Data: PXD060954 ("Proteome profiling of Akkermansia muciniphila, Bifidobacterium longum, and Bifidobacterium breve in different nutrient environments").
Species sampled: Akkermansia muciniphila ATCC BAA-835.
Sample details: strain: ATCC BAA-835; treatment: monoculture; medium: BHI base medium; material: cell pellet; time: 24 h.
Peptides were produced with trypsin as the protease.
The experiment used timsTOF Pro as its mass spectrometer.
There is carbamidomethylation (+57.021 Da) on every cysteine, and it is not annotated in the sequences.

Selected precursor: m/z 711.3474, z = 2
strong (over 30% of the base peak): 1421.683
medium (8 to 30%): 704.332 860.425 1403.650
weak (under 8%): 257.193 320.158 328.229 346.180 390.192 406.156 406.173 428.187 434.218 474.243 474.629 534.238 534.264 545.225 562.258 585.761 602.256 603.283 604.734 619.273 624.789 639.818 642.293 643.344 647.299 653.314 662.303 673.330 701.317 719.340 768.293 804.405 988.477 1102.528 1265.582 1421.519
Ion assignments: {"320.158": "b3", "346.180": "y3", "406.173": "internal-YNQ", "474.243": "y4", "534.264": "a5", "545.225": "b5-17", "562.258": "b5", "602.256": "b6-17", "603.283": "y5", "619.273": "b6", "624.789": "y11-17^2", "701.317": "b7-17", "704.332": "y6", "860.425": "y8", "988.477": "y9", "1102.528": "y10", "1265.582": "y11"}
First choice: GVYNQGVTEQGNR, 90%
Theoretical neutral mass: 1420.6695 Da
Explained intensity: 29%
Bonds covered: 9 of 12
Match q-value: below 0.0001